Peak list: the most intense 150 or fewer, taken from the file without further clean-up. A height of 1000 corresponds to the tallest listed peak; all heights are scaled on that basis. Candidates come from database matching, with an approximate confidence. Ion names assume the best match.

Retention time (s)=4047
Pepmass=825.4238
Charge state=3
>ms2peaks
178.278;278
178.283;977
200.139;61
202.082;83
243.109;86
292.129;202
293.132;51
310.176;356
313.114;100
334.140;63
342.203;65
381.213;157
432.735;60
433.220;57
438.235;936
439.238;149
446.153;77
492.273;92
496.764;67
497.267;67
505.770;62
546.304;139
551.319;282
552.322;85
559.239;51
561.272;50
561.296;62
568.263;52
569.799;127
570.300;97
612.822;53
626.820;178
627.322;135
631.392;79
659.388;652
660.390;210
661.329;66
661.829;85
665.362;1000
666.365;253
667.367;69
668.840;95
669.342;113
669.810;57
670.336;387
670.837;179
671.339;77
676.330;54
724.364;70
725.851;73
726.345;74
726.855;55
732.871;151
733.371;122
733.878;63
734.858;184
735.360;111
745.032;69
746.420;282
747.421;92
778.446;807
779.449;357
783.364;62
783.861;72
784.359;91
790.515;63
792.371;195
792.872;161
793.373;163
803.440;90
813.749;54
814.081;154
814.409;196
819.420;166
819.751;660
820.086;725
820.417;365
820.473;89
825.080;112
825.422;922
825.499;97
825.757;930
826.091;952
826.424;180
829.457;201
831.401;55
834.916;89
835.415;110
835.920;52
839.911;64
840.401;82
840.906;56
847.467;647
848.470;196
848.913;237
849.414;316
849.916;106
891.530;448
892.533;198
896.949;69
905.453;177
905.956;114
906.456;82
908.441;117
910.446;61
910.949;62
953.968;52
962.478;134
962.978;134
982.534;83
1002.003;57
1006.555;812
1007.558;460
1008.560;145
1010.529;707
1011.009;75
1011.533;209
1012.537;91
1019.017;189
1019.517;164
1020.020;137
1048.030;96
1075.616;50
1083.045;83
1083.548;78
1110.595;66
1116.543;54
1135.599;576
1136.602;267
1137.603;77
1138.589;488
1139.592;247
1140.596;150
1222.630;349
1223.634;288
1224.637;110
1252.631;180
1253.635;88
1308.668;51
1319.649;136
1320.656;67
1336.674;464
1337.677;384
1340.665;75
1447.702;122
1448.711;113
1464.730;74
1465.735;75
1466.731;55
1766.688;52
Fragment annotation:
ion	m/z
internal NS	202.082
internal QN	243.109
internal YQ	292.129
internal YQ 13C	293.132
y2	310.176
internal DLI	342.203
y3	381.213
b3	433.220
y4	438.235
y4 13C	439.238
internal NSED	446.153
b8-H2O(2+)	496.764
b8-H2O(2+) 13C	497.267
b8(2+)	505.770
b4	546.304
y5	551.319
y5 13C	552.322
b9(2+)	569.799
b9(2+) 13C	570.300
b10(2+)	626.820
b10(2+) 13C	627.322
a5	631.392
b5	659.388
b5 13C	660.390
b11-H2O(2+)	661.329
b11-NH3(2+)	661.829
y6	665.362
y6 13C	666.365
y6 13C2	667.367
y12(2+)	668.840
y12(2+) 13C	669.342
b11(2+)	670.336
b11(2+) 13C	670.837
b11(2+) 13C2	671.339
y13-NH3(2+)	724.364
b12-H2O(2+)	725.851
b12-NH3(2+)	726.345
y13(2+)	732.871
y13(2+) 13C	733.371
y13(2+) 13C2	733.878
b12(2+)	734.858
b12(2+) 13C	735.360
b6	746.420
b6 13C	747.421
y7	778.446
y7 13C	779.449
b13-H2O(2+)	783.364
b13-NH3(2+)	783.861
b13-NH3(2+) 13C	784.359
b13(2+)	792.371
b13(2+) 13C	792.872
b13(2+) 13C2	793.373
parent-H2O(3+)	819.420
parent-NH3(3+)	819.751
parent-NH3(3+) 13C	820.086
parent-NH3(3+) 13C2	820.417
parent(3+)	825.422
parent(3+) 13C	825.757
parent(3+) 13C2	826.091
parent(3+) 13C3	826.424
b7-H2O	829.457
b14-H2O(2+)	839.911
b14-NH3(2+)	840.401
b14-NH3(2+) 13C	840.906
b7	847.467
b7 13C	848.470
b14(2+)	848.913
b14(2+) 13C	849.414
b14(2+) 13C2	849.916
y8	891.530
y8 13C	892.533
b15-NH3(2+)	896.949
b15(2+)	905.453
b15(2+) 13C	905.956
b15(2+) 13C2	906.456
y16(2+)	908.441
b16-NH3(2+)	953.968
b16(2+)	962.478
b16(2+) 13C	962.978
a8	982.534
y9	1006.555
y9 13C	1007.558
y9 13C2	1008.560
b8	1010.529
b8 13C	1011.533
b8 13C2	1012.537
b17(2+)	1019.017
b17(2+) 13C	1019.517
b17(2+) 13C2	1020.020
b19(2+)	1083.045
b19(2+) 13C	1083.548
a9	1110.595
y10	1135.599
y10 13C	1136.602
y10 13C2	1137.603
b9	1138.589
b9 13C	1139.592
b9 13C2	1140.596
y11	1222.630
y11 13C	1223.634
a10	1224.637
b10	1252.631
b10 13C	1253.635
y12-NH3	1319.649
y12-NH3 13C	1320.656
y12	1336.674
y12 13C	1337.677
y13-NH3	1447.702
y13-NH3 13C	1448.711
y13	1464.730
y13 13C	1465.735
y13 13C2	1466.731
ID: FRELLSTYQNSEDLINIGAYK (confident)
Chemical formula: C111H172N28O36
Monoisotopic mass: 2473.2489 Da
Intensity explained: 87%
Cleavages seen: 17 of 20
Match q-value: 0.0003
Observed mass: 2473.250 Da
Residues the ladder does not order: F1-E3, Y20-K21

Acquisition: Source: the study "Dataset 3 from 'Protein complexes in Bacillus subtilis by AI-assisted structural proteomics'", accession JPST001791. Organism(s): Bacillus subtilis subsp. subtilis str. 168. Sample conditions: strain: 168; material: cells, soluble proteome; treatment: in-cell crosslinking with DSSO; extract: crosslinked peptides enriched by cation exchange and size exclusion chromatography. Protease: trypsin. Note that the instrument was Orbitrap Fusion Lumos.